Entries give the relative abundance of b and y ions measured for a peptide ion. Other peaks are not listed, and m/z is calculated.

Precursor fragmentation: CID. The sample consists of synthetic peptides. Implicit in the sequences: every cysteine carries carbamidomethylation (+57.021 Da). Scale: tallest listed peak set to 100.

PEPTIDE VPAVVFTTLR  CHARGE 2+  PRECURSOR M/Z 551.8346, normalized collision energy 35
175.119 1 y_1
197.128 5 b_2
268.166 18 b_3
288.203 1 y_2
319.187 1 y_5 2+
367.234 23 b_4
368.721 1 y_6 2+
389.251 5 y_3
418.255 1 y_7 2+
453.774 1 y_8 2+
466.302 15 b_5
490.298 11 y_4
502.300 100 y_9 2+
613.371 5 b_6
637.367 43 y_5
714.419 2 b_7
736.435 55 y_6
815.466 1 b_8
835.504 17 y_7
906.541 29 y_8
928.550 1 b_9
1003.594 4 y_9

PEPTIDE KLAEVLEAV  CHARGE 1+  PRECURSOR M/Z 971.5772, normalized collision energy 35
313.223 1 b_3
318.166 1 y_3
431.250 1 y_4
442.266 4 b_4
530.318 1 y_5
541.334 18 b_5
654.419 29 b_6
659.361 1 y_6
730.398 1 y_7
783.461 63 b_7
843.482 1 y_8
854.498 100 b_8

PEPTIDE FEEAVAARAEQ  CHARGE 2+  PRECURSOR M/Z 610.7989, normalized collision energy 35
276.119 2 y_2
277.118 21 b_2
323.169 1 y_6 2+
347.156 6 y_3
372.704 1 y_7 2+
406.161 13 b_3
437.725 1 b_8 2+
472.743 3 y_9 2+
473.243 2 b_9 2+
477.198 23 b_4
503.257 32 y_4
537.764 11 b_10 2+
574.294 46 y_5
576.266 36 b_5
645.331 100 y_6
647.304 25 b_6
718.341 16 b_7
744.400 38 y_7
815.437 20 y_8
874.442 22 b_8
944.480 27 y_9
945.479 29 b_9
1073.522 1 y_10
1074.521 52 b_10

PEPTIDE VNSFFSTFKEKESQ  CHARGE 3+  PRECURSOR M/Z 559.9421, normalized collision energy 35
214.119 10 b_2
234.108 1 y_2
246.127 1 y_4 2+
301.151 3 b_3
363.151 1 y_3
374.695 1 y_6 2+
448.219 1 b_4
448.230 1 y_7 2+
491.246 1 y_4
498.753 2 y_8 2+
542.269 19 y_9 2+
594.290 2 b_10 2+
595.287 1 b_5
615.804 53 y_10 2+
620.289 2 y_5
658.338 1 b_11 2+
682.320 1 b_6
689.338 15 y_11 2+
722.859 1 b_12 2+
732.854 100 y_12 2+
748.384 3 y_6
766.375 10 b_13 2+
783.367 2 b_7
789.875 31 y_13 2+
895.452 1 y_7
930.436 1 b_8
996.500 1 y_8
1058.531 1 b_9
1083.532 1 y_9
1230.600 1 y_10

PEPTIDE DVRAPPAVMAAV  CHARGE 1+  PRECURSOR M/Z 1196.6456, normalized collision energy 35
371.204 1 b_3
391.201 1 y_4
442.241 2 b_4
490.269 1 y_5
539.294 1 b_5
561.307 1 y_6
636.346 1 b_6
658.359 1 y_7
707.383 1 b_7
755.412 11 y_8
806.452 1 b_8
826.449 1 y_9
937.492 1 b_9
982.550 10 y_10
1008.530 1 b_10
1079.567 4 b_11
1081.619 100 y_11

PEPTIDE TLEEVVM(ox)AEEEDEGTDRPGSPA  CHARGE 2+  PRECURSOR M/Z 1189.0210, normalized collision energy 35
428.214 25 y_5
473.224 4 b_4
572.293 15 b_5
584.315 21 y_6
671.361 22 b_6
699.342 30 y_7
800.390 37 y_8
818.396 21 b_7
853.844 2 y_16 2+
857.411 63 y_9
889.434 15 b_8
903.378 7 y_17 2+
986.454 22 y_10
1018.476 26 b_9
1023.944 15 b_18 2+
1052.455 12 b_19 2+
1081.955 51 y_20 2+
1095.971 78 b_20 2+
1101.481 39 y_11
1144.497 46 b_21 2+
1147.519 44 b_10
1230.523 27 y_12
1276.561 23 b_11
1359.566 42 y_13
1391.588 20 b_12
1488.609 59 y_14
1520.631 57 b_13
1559.646 56 y_15
1577.652 7 b_14
1678.700 11 b_15
1706.681 36 y_16
1793.727 13 b_16
1805.749 16 y_17
1949.828 100 b_17